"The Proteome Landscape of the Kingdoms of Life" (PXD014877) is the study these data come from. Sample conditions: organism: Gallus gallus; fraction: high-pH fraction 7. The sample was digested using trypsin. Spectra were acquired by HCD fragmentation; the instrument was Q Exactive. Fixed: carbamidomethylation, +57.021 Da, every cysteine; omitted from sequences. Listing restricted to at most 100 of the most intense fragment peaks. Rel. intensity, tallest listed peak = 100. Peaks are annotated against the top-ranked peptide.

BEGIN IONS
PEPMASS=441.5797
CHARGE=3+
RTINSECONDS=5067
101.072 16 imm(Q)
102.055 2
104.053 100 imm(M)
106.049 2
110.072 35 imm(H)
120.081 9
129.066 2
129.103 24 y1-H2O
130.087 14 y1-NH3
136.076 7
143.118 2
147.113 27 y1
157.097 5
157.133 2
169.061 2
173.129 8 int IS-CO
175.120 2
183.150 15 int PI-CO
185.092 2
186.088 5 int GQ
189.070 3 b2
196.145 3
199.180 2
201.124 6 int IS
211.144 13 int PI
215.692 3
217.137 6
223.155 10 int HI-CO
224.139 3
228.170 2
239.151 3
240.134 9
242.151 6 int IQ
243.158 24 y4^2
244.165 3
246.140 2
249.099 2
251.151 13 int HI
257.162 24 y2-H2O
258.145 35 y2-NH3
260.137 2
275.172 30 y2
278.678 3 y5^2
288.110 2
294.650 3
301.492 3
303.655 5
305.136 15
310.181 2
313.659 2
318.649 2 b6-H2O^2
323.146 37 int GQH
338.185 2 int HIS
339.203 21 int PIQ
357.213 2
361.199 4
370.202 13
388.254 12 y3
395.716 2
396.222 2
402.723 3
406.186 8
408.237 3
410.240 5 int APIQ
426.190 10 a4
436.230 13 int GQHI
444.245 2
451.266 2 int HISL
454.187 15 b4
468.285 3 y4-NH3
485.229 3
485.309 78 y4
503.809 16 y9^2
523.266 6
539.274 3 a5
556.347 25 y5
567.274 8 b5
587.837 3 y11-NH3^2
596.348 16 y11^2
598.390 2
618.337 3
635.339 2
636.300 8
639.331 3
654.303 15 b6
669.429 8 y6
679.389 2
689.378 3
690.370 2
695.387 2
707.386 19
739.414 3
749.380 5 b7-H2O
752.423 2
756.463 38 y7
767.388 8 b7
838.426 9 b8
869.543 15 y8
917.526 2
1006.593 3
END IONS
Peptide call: MGQHISLAPIQK (99%)
Precursor mass error: -0.3 ppm; Explained intensity: 79%; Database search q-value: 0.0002